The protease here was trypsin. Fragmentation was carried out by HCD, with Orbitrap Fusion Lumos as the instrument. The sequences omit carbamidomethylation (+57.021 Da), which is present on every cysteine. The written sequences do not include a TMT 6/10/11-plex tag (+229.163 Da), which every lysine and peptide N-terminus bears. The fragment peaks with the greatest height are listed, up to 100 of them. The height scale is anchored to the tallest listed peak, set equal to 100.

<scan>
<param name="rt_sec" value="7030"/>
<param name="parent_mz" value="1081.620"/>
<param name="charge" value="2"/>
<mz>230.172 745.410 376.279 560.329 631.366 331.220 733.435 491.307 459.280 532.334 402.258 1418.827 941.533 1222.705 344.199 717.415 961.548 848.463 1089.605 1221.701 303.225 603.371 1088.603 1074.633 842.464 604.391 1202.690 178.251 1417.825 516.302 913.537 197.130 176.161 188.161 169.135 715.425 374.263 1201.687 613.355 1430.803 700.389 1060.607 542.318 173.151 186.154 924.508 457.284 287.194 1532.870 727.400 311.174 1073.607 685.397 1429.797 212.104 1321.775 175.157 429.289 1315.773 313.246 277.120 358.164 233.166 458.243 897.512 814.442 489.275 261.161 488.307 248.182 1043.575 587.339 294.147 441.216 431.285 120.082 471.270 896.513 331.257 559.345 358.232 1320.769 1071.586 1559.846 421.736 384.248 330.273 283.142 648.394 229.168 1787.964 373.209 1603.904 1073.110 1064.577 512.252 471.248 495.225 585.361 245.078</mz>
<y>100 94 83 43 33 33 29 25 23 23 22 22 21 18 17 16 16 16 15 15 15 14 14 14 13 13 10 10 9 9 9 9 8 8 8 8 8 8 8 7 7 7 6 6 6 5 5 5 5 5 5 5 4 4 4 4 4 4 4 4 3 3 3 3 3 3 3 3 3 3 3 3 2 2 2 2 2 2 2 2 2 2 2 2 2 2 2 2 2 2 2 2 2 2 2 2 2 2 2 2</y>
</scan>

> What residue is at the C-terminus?
The residue is lysine (K).

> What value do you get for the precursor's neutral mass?
2161.225 Da, i.e. (m/z − 1.00728) × 2.

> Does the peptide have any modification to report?
No modification to report.

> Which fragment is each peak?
{"230.172": "tag ion", "745.410": "b6", "376.279": "y1", "560.329": "b4", "631.366": "b5", "331.220": "b1", "733.435": "y4", "491.307": "y2", "459.280": "b3", "532.334": "a4", "402.258": "b2", "941.533": "b8", "1222.705": "y8 iso1", "344.199": "int. PVF", "717.415": "a6", "961.548": "y6", "848.463": "y5", "1089.605": "b9 iso1", "1221.701": "y8", "303.225": "a1", "603.371": "a5", "1088.603": "b9", "1074.633": "y7", "842.464": "b7", "604.391": "y3", "1202.690": "b10 iso1", "1417.825": "y10", "913.537": "a8", "197.130": "int. PV", "169.135": "int. PV-CO", "715.425": "y4-H2O", "374.263": "a2", "1201.687": "b10", "613.355": "b5-H2O", "1060.607": "a9", "542.318": "b4-H2O", "924.508": "b8-NH3", "457.284": "int. PVFL", "727.400": "b6-H2O", "311.174": "int. NPV", "685.397": "int. PVFLLD", "1429.797": "b12", "212.104": "int. NP", "358.164": "int. LDE", "233.166": "int. FL-CO", "458.243": "int. NPVF", "489.275": "int. FLLD", "261.161": "int. FL", "431.285": "a3", "120.082": "imm. F", "1320.769": "y9", "384.248": "b2-H2O", "283.142": "int. ANP", "1073.110": "precursor-NH3++", "471.248": "int. LLDE", "245.078": "int. DE"}

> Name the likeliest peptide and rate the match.
TAGTANPVFLLDEIDK
Confidence in the match: 99%
Other contenders: nothing close

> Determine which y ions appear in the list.
y1, y2, y3, y4, y5, y6, y7, y8, y9 and y10.

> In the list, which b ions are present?
b1, b2, b3, b4, b5, b6, b7, b8, b9, b10 and b12.

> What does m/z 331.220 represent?
m/z: 331.220 | Ion: b1 | Description: the first residue (T), charge 1+

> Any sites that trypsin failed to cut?
Missed cleavages: none.